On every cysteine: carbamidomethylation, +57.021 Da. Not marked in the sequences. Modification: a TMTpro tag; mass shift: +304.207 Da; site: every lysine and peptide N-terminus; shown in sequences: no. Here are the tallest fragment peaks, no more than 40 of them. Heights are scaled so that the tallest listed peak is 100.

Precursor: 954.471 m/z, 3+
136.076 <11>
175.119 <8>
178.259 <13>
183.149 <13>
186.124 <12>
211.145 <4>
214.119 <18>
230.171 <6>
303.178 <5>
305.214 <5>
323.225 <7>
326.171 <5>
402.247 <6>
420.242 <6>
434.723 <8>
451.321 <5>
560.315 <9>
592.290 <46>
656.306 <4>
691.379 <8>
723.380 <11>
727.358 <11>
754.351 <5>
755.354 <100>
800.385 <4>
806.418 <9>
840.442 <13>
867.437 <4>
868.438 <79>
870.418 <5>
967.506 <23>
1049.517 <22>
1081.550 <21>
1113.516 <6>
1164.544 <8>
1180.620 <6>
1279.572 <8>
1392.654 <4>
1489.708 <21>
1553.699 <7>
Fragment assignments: 175.119 is y1 +R, 303.178 is y2 +Q, 402.247 is y3 +V, 560.315 is y5 +GT, 723.380 is y6 +Y, 870.418 is y7 +M(ox), 1113.516 is y9 +GW, 1553.699 is y13, 420.242 is b1 +D, 592.290 is b3 +GD, 755.354 is b4 +Y, 868.438 is b5 +I, 967.506 is b6 +V, 1081.550 is b7 +N, 1180.620 is b8 +V, 806.418 is y7-CH4SO, 1049.517 is y9-CH4SO, 1164.544 is y10-CH4SO, 1279.572 is y11-CH4SO, 1392.654 is y12-CH4SO, 1489.708 is y13-CH4SO, 727.358 is a4, 840.442 is a5, 183.149 is int. PI-CO, 186.124 is int. VN-CO, 211.145 is int. PI, 214.119 is int. VN, 326.171 is int. PID, 136.076 is imm(Y), 305.214 is intact tag
Candidate sequences: {"DGDYIVNVQPIDDGWM(ox)YGTVQR": "90%"}
Mods: oxidation on M16; Elemental formula: C120[13C]7H190N30[15N]2O41S; Explained intensity: 89%; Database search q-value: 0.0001; Taxon: Mus musculus; Order not fixed by the main ion series: G2-D3, P10-D13, G14-W15, G18-T19

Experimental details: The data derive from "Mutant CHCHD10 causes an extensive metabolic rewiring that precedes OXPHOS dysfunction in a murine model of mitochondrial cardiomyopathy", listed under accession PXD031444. The analysed material came from Mus musculus. Conditions of this sample: material: heart. Peptides were generated by digestion with trypsin. MS2 spectra: HCD, acquired on Orbitrap Fusion Lumos.